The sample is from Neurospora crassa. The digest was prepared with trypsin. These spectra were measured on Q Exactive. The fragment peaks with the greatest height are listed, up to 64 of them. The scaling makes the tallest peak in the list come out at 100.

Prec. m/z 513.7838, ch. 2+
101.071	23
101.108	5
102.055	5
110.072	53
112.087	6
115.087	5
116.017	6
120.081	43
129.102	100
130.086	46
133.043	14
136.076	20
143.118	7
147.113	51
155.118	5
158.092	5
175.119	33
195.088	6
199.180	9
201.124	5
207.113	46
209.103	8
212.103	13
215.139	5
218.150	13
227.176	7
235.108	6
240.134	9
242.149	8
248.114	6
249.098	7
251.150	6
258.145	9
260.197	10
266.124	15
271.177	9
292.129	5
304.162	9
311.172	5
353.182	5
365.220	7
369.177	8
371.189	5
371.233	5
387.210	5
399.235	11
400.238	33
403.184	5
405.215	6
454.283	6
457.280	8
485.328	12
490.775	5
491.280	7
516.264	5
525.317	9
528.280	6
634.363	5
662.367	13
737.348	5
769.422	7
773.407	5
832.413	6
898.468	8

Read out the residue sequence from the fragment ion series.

The precursor at m/z 513.7838 with charge 2+ has a neutral mass of 1025.553 Da.

From a start of water plus a proton (19.018), the y ions read from the C-terminal end:
y1 147.113: +128.095 = K
y2 218.150: +71.037 = A
y3 365.220: +147.070 = F
y4 528.280: +163.060 = Y
y6 769.422: +241.142 = maybe L/I + Q; order not shown
y7 898.468: +129.046 = E
MH+ exceeds the last y ion by 128.09, corresponding to K

b ladder, read from the N-terminal end, beginning with a proton (1.007):
b2 258.145: +257.138 = maybe E + K, or R + T; order not shown
b3 371.233: +113.088 = L/I

From b 371.233, y 528.280 and the neutral mass: 128.05 = Q

Calculated mass 1025.555 Da; matched peptide KELQYFAK. Note that the steps do not separate L from I.

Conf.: 99%
Peaks accounted for:
mz,ion
129.10,y1-H2O
147.11,y1
130.09,y1-NH3
120.08,imm F
101.07,imm Q
136.08,imm Y
218.15,y2
258.15,b2
240.13,b2-H2O
898.47,y7
365.22,y3
769.42,y6
528.28,y4
405.22,b6²⁺
371.23,b3
102.06,imm E
101.11,a1
201.12,y2-NH3